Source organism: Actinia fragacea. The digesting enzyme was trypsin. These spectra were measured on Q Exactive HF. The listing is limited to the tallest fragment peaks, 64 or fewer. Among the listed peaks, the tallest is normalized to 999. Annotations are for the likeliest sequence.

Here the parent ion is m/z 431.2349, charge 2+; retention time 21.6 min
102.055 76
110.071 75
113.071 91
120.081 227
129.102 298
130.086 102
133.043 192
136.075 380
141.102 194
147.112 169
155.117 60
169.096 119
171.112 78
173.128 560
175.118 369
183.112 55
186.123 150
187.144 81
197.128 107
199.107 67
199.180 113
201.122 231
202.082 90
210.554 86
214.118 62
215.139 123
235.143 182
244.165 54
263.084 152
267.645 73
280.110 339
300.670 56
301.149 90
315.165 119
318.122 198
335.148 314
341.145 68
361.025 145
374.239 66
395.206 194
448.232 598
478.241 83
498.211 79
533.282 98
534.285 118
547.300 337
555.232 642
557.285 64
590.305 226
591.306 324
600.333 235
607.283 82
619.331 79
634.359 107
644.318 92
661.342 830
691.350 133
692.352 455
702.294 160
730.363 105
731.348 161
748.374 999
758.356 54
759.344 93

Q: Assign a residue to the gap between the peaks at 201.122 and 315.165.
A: Gap: 114.043 | Match: asparagine (N) | Residue mass: 114.043

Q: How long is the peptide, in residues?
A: It contains 7 residues.

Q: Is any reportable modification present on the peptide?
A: Yes, this peptide has carbamidomethylation on C6.

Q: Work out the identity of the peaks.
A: {"y1 +R": 175.118, "y2 +C[Carbamidomethyl]": 335.148, "y3 +I": 448.232, "y4 +V": 547.300, "y5 +N": 661.342, "y6 +S": 748.374, "b2 +LS": 201.122, "b3 +N": 315.165, "y2-NH3": 318.122, "y5-NH3": 644.318, "y6-H2O": 730.363, "y6-NH3": 731.348, "b2-H2O": 183.112, "a2": 173.128, "NV-CO internal": 186.123, "SN internal": 202.082, "NV internal": 214.118, "SNV internal": 301.149, "imm C(cam)": 133.043}

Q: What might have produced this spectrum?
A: LSNVIC[Carbamidomethyl]R (firm, 99%)

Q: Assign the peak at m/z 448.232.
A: m/z 448.232 = y3; the last 3 residues (ICR), charge 1+.

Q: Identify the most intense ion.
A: The signal at m/z 748.374 corresponds to y6, namely the last 6 residues (SNVICR), charge 1+.